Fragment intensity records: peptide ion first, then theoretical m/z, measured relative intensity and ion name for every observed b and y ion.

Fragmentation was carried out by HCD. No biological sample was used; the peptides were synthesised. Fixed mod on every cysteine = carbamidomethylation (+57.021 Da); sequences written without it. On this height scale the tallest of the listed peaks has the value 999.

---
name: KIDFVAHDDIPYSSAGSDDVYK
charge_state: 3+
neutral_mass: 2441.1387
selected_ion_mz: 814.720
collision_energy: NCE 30
mz_array: [147.113, 242.186, 310.176, 357.213, 406.227, 409.245, 463.740, 521.254, 524.271, 577.796, 603.350, 626.322, 639.298, 644.788, 674.387, 701.330, 707.854, 726.330, 751.370, 783.352, 811.446, 830.404, 854.389, 941.421, 1017.458, 1028.453, 1041.500, 1100.987, 1154.584, 1191.516, 1288.569]
intensity_array: [107, 29, 151, 51, 35, 53, 54, 999, 91, 232, 38, 111, 41, 355, 83, 53, 58, 35, 57, 285, 52, 30, 191, 233, 40, 474, 214, 52, 481, 176, 467]
annotation: ["y1", "b2", "y2", "b3", "b7^2", "y3", "b8^2", "b9^2", "y4", "b10^2", "b5", "b11^2", "y5", "y12^2", "b6", "y13^2", "b12^2", "y6", "b13^2", "y7", "b7", "b15^2", "y8", "y9", "b19^2", "y10", "b9", "y20^2", "b10", "y11", "y12"]

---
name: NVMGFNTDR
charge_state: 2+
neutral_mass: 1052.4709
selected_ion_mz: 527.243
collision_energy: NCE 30
mz_array: [175.119, 214.119, 290.146, 345.159, 391.194, 402.181, 420.687, 505.237, 652.305, 709.326, 840.367, 939.435]
intensity_array: [75, 257, 6, 40, 13, 5, 30, 64, 73, 490, 999, 7]
annotation: ["y1", "b2", "y2", "b3", "y3", "b4", "y7^2", "y4", "y5", "y6", "y7", "y8"]

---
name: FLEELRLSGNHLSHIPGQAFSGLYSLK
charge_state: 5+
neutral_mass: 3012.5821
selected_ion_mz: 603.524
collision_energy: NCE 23
mz_array: [147.113, 255.650, 260.197, 261.160, 312.192, 347.229, 384.219, 390.202, 457.753, 493.271, 510.292, 519.245, 545.286, 580.309, 582.981, 615.332, 623.376, 634.338, 634.339, 648.838, 677.025, 680.398, 700.704, 705.380, 749.727, 767.430, 797.745, 817.426, 873.968, 914.498, 985.535, 1050.553]
intensity_array: [46, 11, 24, 175, 25, 41, 134, 18, 135, 22, 179, 16, 48, 69, 47, 28, 73, 184, 184, 24, 629, 382, 999, 21, 51, 700, 35, 98, 108, 175, 72, 32]
annotation: ["y1", "y4^2", "y2", "b2", "y5^2", "y3", "y7^2", "b3", "y8^2", "y9^2", "y4", "b4", "b14^3", "b10^2", "b15^3", "b16^3", "y5", "y12^2", "b17^3", "b11^2", "b18^3", "y6", "b19^3", "b12^2", "b20^3", "y7", "b22^3", "b14^2", "b15^2", "y8", "y9", "b19^2"]

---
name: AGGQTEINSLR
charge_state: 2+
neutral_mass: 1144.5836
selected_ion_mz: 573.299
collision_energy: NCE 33
mz_array: [129.066, 175.119, 186.087, 288.203, 314.146, 375.235, 415.194, 416.730, 480.759, 489.278, 544.236, 602.362, 731.405, 832.452, 960.511, 1017.532, 1074.554]
intensity_array: [180, 137, 328, 65, 140, 145, 49, 10, 22, 501, 29, 603, 557, 999, 43, 54, 31]
annotation: ["b2", "y1", "b3", "y2", "b4", "y3", "b5", "y7^2", "y8^2", "y4", "b6", "y5", "y6", "y7", "y8", "y9", "y10"]

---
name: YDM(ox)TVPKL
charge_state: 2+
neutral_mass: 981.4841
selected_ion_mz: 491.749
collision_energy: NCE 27
mz_array: [132.102, 260.197, 279.098, 352.704, 357.250, 410.218, 426.133, 426.202, 456.318, 527.181, 557.366, 626.249, 704.401, 723.302, 819.428, 851.397]
intensity_array: [74, 135, 240, 101, 999, 46, 146, 28, 114, 110, 169, 134, 285, 29, 374, 8]
annotation: ["y1", "y2", "b2", "y6^2", "y3", "y7^2", "b3", "b7^2", "y4", "b4", "y5", "b5", "y6", "b6", "y7", "b7"]

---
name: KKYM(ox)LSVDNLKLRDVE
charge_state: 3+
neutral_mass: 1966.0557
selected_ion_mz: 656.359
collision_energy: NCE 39
mz_array: [129.102, 148.060, 257.197, 380.222, 420.261, 436.764, 491.257, 493.785, 518.257, 551.299, 567.296, 600.833, 631.341, 644.349, 680.380, 700.891, 759.436, 767.412, 872.520, 981.507, 986.563, 1095.550, 1101.590, 1200.658, 1287.690, 1400.774]
intensity_array: [999, 144, 71, 33, 34, 17, 15, 26, 145, 39, 18, 15, 380, 39, 22, 38, 447, 26, 88, 18, 163, 26, 136, 55, 87, 31]
annotation: ["b2^2", "y1", "b2", "y6^2", "b3", "y7^2", "b8^2", "y8^2", "y4", "y9^2", "b4", "y10^2", "y5", "y11^2", "b5", "y12^2", "y6", "b6", "y7", "b8", "y8", "b9", "y9", "y10", "y11", "y12"]

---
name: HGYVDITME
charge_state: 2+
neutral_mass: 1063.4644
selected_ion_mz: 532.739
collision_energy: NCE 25
mz_array: [148.060, 195.088, 279.101, 343.169, 358.151, 380.149, 393.693, 457.219, 572.246, 685.330, 786.378, 917.419]
intensity_array: [769, 25, 896, 31, 53, 111, 219, 89, 248, 532, 999, 350]
annotation: ["y1", "b2", "y2", "b6^2", "b3", "y3", "b7^2", "b4", "b5", "b6", "b7", "b8"]

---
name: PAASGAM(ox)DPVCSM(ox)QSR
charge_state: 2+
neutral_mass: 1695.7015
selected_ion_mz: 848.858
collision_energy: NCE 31
mz_array: [169.097, 175.119, 240.134, 327.166, 384.188, 390.210, 455.225, 490.718, 537.245, 624.277, 717.287, 784.308, 913.408, 980.429, 1095.456, 1242.491, 1313.528, 1370.550, 1457.582, 1528.619]
intensity_array: [427, 191, 412, 210, 96, 86, 170, 77, 81, 139, 454, 297, 121, 999, 325, 177, 75, 164, 96, 79]
annotation: ["b2", "y1", "b3", "b4", "b5", "y3", "b6", "y8^2", "y4", "y5", "b8", "y6", "b10", "y8", "y9", "y10", "y11", "y12", "y13", "y14"]